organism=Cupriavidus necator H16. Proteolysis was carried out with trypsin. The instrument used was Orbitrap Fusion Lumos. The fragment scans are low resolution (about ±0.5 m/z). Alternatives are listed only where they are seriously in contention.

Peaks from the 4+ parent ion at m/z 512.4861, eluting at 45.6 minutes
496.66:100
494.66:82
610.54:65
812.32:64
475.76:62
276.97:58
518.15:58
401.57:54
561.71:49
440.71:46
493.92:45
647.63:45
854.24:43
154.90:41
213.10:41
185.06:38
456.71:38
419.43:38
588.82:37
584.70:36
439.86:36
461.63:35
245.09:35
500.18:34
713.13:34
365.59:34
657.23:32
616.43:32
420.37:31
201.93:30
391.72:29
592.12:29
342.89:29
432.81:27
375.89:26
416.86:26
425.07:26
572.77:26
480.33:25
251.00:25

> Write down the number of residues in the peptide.
Peptide length = 17 residues.

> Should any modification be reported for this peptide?
Yes. Modification(s): oxidation on M2 and oxidation on M3.

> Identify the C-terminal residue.
Lysine, symbol K.

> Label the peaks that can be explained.
b7(2+) = 432.81, y12(3+) = 475.76, y10(2+) = 592.12, y15(3+) = 610.54, y12(2+) = 713.13

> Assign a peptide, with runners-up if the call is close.
AM[Oxidation]M[Oxidation]EQLQHEDVVDREGK 99%